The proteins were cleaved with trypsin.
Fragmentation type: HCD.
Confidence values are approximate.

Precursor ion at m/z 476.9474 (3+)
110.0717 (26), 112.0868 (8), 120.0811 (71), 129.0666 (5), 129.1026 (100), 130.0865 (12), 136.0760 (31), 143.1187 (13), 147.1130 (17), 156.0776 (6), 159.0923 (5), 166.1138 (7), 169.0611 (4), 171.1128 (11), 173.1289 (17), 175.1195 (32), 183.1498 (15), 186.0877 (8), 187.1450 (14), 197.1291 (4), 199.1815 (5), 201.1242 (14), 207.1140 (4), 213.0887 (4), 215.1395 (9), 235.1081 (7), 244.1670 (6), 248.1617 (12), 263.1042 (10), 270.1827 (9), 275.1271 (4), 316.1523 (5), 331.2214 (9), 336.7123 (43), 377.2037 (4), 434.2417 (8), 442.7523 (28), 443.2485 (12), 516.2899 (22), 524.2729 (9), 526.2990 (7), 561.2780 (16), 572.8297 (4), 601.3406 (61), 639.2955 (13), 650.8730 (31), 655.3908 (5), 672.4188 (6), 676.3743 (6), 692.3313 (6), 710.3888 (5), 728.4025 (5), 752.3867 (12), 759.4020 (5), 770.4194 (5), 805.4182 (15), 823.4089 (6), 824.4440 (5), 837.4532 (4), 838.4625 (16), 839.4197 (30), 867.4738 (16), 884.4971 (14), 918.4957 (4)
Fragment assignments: y1 +R at 175.1195 | y2 +R at 331.2214 | y2++ at 166.1138 | y5 +VLE at 672.4188 | y5++ at 336.7123 | y7 +PD at 884.4971 | y7++ at 442.7523 | y8++ +F at 516.2899 | y9++ +L at 572.8297 | y10++ +G at 601.3406 | y11++ +V at 650.8730 | y5-NH3 at 655.3908 | y6-NH3 at 770.4194 | y7-NH3 at 867.4738 | y7-NH3++ at 434.2417 | internal VGL at 270.1827 | internal PDVLER at 710.3888 | R-NH3 immonium at 112.0868 | F immonium at 120.0811
Proposed sequence: KVGLFPDVLERR
Estimated probability: 0.99
PTMs: none
Chemical formula: C65H109N19O17
Precursor mass error: -3.2 ppm
Backbone bonds with an ion: 8 of 11
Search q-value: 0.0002